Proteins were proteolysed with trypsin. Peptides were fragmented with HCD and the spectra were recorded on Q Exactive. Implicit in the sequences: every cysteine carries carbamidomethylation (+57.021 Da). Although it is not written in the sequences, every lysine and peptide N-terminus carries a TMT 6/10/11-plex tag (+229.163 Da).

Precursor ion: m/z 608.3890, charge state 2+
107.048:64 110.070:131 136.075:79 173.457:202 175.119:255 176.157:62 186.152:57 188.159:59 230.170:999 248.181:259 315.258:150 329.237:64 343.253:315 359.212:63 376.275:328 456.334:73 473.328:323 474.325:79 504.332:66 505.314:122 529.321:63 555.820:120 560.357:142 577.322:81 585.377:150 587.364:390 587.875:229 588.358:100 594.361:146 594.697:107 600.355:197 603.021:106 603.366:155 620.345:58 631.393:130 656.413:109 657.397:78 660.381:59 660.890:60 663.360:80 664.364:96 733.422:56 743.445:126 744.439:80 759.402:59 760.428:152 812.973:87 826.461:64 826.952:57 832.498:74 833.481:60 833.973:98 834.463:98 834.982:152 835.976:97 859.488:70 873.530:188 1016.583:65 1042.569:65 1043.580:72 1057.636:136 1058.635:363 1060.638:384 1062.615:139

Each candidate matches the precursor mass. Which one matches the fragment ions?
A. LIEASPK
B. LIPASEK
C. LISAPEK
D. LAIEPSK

Answer: A
Looking at matched b and y ions, we get 11 for A, 6 for B, 6 for C and 5 for D.

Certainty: 99%
Labelled peaks: 376.275: y1+ | 473.328: y2+ | 560.357: y3+ | 631.393: y4+ | 760.428: y5+ | 873.530: y6+ | 343.253: b1+ | 456.334: b2+ | 585.377: b3+ | 656.413: b4+ | 743.445: b5+ | 315.258: a1+ | 230.170: whole tag